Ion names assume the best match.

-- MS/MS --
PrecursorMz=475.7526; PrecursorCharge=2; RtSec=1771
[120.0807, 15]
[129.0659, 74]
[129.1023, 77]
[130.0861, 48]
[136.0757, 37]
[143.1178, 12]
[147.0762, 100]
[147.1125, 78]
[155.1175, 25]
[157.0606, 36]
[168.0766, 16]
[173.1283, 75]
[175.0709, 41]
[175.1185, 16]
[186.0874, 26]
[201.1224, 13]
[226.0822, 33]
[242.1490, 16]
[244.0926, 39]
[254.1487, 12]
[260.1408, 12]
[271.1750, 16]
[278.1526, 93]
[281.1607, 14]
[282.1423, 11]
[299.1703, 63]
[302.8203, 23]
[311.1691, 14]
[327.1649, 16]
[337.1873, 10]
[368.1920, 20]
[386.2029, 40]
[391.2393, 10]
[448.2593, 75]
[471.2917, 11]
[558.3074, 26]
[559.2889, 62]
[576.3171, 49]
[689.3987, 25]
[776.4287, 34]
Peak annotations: y1-H2O+ at 129.1023, y1-NH3+ at 130.0861, a2+ at 147.0762, y1+ at 147.1125, b2-H2O+ at 157.0606, internal-SI-CO at 173.1283, b2+ at 175.0709, internal-QG at 186.0874, internal-SI at 201.1224, internal-IQ at 242.1490, b3-H2O+ at 244.0926, y2-H2O+ at 260.1408, y2+ at 278.1526, internal-IQG at 299.1703, internal-SIQG at 386.2029, y3+ at 391.2393, y4+ at 448.2593, y5-NH3+ at 559.2889, y5+ at 576.3171, y6+ at 689.3987, y7+ at 776.4287
Suggested sequence: SSSIQGIMK, probability 99%
Modifications: none
Elemental formula: C39H71N11O14S
Monoisotopic mass: 949.4903 Da
Backbone bonds with an ion: 7 of 8
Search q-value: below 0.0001
From protein: UDP-glucose 6-dehydrogenase (ugd, B4F145)
Protein positions: 315-323
Organism: Proteus mirabilis
Neutral mass: 949.491 Da

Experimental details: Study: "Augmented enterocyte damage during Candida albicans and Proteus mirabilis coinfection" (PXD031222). Organisms in this study: Candida albicans and Proteus mirabilis HI4320. Sample details: strain: HI4320; medium: KBM cell culture medium; treatment: none (unconditioned medium); time: 5 h. Digested with trypsin. Acquisition instrument: Q Exactive HF.